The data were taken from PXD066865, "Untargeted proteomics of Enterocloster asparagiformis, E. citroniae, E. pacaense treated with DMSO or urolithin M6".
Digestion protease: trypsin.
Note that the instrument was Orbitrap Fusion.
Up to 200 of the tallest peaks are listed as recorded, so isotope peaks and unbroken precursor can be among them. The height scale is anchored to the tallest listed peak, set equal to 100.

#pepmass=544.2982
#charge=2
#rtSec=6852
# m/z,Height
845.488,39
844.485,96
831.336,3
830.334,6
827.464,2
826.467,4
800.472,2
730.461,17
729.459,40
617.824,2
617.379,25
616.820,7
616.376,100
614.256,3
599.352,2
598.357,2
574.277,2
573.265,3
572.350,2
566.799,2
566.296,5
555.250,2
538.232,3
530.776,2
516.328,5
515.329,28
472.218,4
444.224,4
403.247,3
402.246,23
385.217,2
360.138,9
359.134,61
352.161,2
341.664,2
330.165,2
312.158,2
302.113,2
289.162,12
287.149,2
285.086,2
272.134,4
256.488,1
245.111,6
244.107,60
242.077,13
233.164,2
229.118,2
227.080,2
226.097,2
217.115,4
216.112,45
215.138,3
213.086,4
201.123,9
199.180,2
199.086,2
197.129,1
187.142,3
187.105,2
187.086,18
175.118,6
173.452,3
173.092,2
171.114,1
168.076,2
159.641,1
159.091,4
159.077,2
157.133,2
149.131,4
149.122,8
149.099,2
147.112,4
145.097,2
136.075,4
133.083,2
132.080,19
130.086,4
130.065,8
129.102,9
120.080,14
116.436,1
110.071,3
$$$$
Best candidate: GWDITLLNR
Est. probability: 0.99
Modifications: none
Theoretical neutral mass: 1086.5822 Da
Mass error: -0.3 ppm
Cleavages seen: 7 of 8
Taxon: Enterocloster hominis
Order not shown by the fragments: G1-W2
Interpreted peaks: {"175.118": "y1", "289.162": "y2", "402.246": "y3", "515.329": "y4", "616.376": "y5", "729.459": "y6", "844.485": "y7", "244.107": "b2", "359.134": "b3", "472.218": "b4", "573.265": "b5", "272.134": "y2-NH3", "385.217": "y3-NH3", "599.352": "y5-NH3", "226.097": "b2-H2O", "555.250": "b5-H2O", "216.112": "a2", "444.224": "a4", "187.142": "internal-IT-CO", "197.129": "internal-IT-H2O", "201.123": "internal-DI-CO", "215.138": "internal-IT", "229.118": "internal-DI", "302.113": "internal-WD", "330.165": "internal-DIT", "159.091": "immonium W", "217.115": "a2 isotope", "245.111": "b2 isotope", "360.138": "b3 isotope", "403.247": "y3 isotope", "516.328": "y4 isotope", "617.379": "y5 isotope", "730.461": "y6 isotope", "845.488": "y7 isotope"}